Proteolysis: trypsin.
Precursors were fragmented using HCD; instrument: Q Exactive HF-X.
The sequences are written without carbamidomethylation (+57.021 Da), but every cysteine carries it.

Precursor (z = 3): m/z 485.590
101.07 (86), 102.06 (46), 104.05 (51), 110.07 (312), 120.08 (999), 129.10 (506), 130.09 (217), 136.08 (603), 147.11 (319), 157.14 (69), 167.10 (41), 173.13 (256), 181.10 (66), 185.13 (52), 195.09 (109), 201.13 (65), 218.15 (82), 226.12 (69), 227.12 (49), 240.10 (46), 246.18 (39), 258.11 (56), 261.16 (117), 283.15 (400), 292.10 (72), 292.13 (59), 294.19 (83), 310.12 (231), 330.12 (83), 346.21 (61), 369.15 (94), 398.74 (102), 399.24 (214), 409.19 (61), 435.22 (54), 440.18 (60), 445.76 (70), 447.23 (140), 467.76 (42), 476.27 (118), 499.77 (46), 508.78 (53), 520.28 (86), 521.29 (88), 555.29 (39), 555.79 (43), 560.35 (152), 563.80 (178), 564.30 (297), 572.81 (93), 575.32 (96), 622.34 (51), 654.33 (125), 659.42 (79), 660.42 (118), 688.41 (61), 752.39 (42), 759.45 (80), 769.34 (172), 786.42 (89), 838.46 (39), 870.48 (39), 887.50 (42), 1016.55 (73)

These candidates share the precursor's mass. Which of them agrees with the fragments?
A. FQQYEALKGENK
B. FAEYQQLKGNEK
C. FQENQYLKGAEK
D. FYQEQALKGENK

Answer: D, FYQEQALKGENK.

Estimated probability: 99%
Fragment assignments: 101.07 = imm(Q); 102.06 = imm(E); 120.08 = imm(F); 129.10 = y1-H2O; 130.09 = y1-NH3; 136.08 = imm(Y); 147.11 = y1; 157.14 = internal AL-CO; 185.13 = internal AL; 240.10 = internal QE-H2O; 258.11 = internal QE; 261.16 = y2; 283.15 = a2; 292.13 = internal YQ; 447.23 = y4; 499.77 = y9-H2O²⁺; 508.78 = y9²⁺; 563.80 = y10-H2O²⁺; 564.30 = y10-NH3²⁺; 572.81 = y10²⁺; 575.32 = y5; 688.41 = y6; 759.45 = y7; 870.48 = y8-NH3; 887.50 = y8; 1016.55 = y9